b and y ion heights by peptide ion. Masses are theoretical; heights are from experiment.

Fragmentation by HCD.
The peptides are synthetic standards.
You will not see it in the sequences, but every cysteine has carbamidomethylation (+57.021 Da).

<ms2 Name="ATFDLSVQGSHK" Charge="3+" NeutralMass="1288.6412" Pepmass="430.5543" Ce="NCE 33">
<masses>742.38 428.23 556.28 655.35 970.50 855.47 173.09 284.17 147.11 371.20 371.70 485.75 435.19 559.29</masses>
<heights>100 61 46 44 38 35 34 34 23 14 14 11 8 5</heights>
<label>"y7" "y4" "y5" "y6" "y9" "y8" "b2" "y2" "y1" "y3" "y7++" "y9++" "b4" "y10++"</label>
</ms2>

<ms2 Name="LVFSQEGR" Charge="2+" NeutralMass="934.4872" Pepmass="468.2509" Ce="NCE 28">
<masses>723.34 213.16 576.27 362.17 489.24 822.41 232.14 361.18 360.23</masses>
<heights>100 28 24 10 8 7 3 3 2</heights>
<label>"y6" "b2" "y5" "y6++" "y4" "y7" "y2" "y3" "b3"</label>
</ms2>

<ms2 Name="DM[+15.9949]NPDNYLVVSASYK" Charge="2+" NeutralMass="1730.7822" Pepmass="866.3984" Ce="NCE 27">
<masses>1355.68 263.07 555.28 654.35 377.11 753.41 678.35 735.37 1029.56 397.21 1469.73 1143.60 468.25 1258.63 310.18 979.38 1078.45 1177.52 147.11 589.19 703.24 808.88 474.17</masses>
<heights>100 99 79 67 53 42 35 33 27 21 19 15 14 13 9 9 9 7 6 5 5 5 3</heights>
<label>"y12" "b2" "y5" "y6" "b3" "y7" "y12++" "y13++" "y9" "y3" "y13" "y10" "y4" "y11" "y2" "b8" "b9" "b10" "y1" "b5" "b6" "y14++" "b4"</label>
</ms2>

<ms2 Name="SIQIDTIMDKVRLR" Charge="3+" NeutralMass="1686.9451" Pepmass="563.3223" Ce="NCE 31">
<masses>744.42 680.39 623.85 201.12 566.34 329.18 336.24 175.12 459.27 515.81 671.47 393.75 288.20 442.27</masses>
<heights>100 69 55 27 27 20 11 7 7 7 4 2 1 1</heights>
<label>"y12++" "y11++" "y10++" "b2" "y9++" "b3" "y5++" "y1" "y7++" "y8++" "y5" "y6++" "y2" "b4"</label>
</ms2>

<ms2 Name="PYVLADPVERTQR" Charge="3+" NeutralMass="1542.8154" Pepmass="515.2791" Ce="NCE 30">
<masses>443.25 642.36 592.82 723.89 261.12 536.28 360.19 175.12 500.76 659.34 280.67 473.28</masses>
<heights>100 70 43 33 31 16 13 3 3 3 2 2</heights>
<label>"y7++" "y11++" "y10++" "y12++" "b2" "y9++" "b3" "y1" "y8++" "b6" "y4++" "b4"</label>
</ms2>

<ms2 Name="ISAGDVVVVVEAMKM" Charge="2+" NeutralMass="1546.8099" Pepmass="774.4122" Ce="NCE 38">
<masses>278.15 201.12 609.27 480.23 906.48 708.34 409.19 444.21 807.41 1005.55 543.28 610.32 642.35 1276.66 1434.73 1104.62 329.18 741.41 272.16 840.48 1219.64 1347.70 150.06</masses>
<heights>100 81 49 46 45 44 39 39 39 37 19 15 14 11 11 10 8 8 6 6 5 5 4</heights>
<label>"y2" "b2" "y5" "y4" "y8" "y6" "y3" "b5" "y7" "y9" "b6" "y11++" "b7" "y12" "y14" "y10" "b4" "b8" "b3" "b9" "y11" "y13" "y1"</label>
</ms2>

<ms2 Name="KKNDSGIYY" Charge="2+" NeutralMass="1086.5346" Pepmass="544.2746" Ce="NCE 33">
<masses>743.40 345.14 182.08 906.47 630.32 257.20 372.21 453.74 486.27 573.30 959.45 371.24</masses>
<heights>100 61 54 29 16 8 7 5 5 3 2 1</heights>
<label>"b7" "y2" "y1" "b8" "b6" "b2" "b7++" "b8++" "b4" "b5" "y8" "b3"</label>
</ms2>

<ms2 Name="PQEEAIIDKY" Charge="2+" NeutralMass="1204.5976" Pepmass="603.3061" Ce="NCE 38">
<masses>226.12 555.24 355.16 310.18 425.20 484.20 668.33 538.29 182.08 980.49 722.41 851.45 1108.55 896.44</masses>
<heights>100 49 33 28 24 24 18 11 9 4 3 2 2 1</heights>
<label>"b2" "b5" "b3" "y2" "y3" "b4" "b6" "y4" "y1" "y8" "y6" "y7" "y9" "b8"</label>
</ms2>

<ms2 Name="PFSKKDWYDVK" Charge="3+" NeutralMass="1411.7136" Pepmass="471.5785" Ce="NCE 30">
<masses>246.18 584.28 147.11 658.34 245.13 710.35 825.38 953.47 524.27 352.19 294.68 361.21 541.29 332.16 445.23 526.76 460.26 633.81 703.38 477.24 889.46</masses>
<heights>100 47 45 37 14 9 9 9 8 7 5 5 5 4 4 4 3 3 2 1 1</heights>
<label>"y2" "b9++" "y1" "y10++" "b2" "y5" "y6" "y7" "y4" "b6++" "b5++" "y3" "y8++" "b3" "b7++" "b8++" "b4" "b10++" "b6" "y7++" "b7"</label>
</ms2>